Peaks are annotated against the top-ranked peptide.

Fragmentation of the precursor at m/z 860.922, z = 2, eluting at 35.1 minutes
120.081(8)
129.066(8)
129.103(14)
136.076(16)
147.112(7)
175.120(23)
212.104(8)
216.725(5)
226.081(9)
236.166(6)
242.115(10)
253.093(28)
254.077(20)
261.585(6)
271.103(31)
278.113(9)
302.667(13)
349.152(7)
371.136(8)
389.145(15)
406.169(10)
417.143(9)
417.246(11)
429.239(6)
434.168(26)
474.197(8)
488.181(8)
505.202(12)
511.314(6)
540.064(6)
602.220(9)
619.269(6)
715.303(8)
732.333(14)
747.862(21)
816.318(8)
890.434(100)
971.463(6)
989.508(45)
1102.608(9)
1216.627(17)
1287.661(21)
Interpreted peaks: [(175.120, "y1"), (417.246, "y3"), (890.434, "y7"), (989.508, "y8"), (1102.608, "y9"), (1216.627, "y10"), (1287.661, "y11"), (271.103, "b2"), (434.168, "b3"), (505.202, "b4"), (732.333, "b6"), (253.093, "b2-18"), (254.077, "b2-17"), (417.143, "b3-17"), (488.181, "b4-17"), (602.220, "b5-17"), (715.303, "b6-17"), (129.066, "a1"), (406.169, "a3"), (278.113, "int NY"), (349.152, "int NYA"), (474.197, "int PFND"), (120.081, "Imm-F"), (136.076, "Imm-Y")]
Shortlist:
* [+42.0106]-NNYANIVPFNDIER 0.30
Observed mass: 1719.829 Da

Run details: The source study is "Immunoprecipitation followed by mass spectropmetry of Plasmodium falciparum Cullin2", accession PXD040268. This one is from Plasmodium falciparum 3D7. Recorded for this sample: material: asexual blood-stage parasites (saponin-isolated); genotype: PfCullin-2-cDDHA knock-in (HA-tagged); treatment: bait PfCullin-2-HA; extract: anti-HA immunoprecipitate. Digestion of the proteins employed trypsin. These are HCD spectra acquired on Q Exactive HF.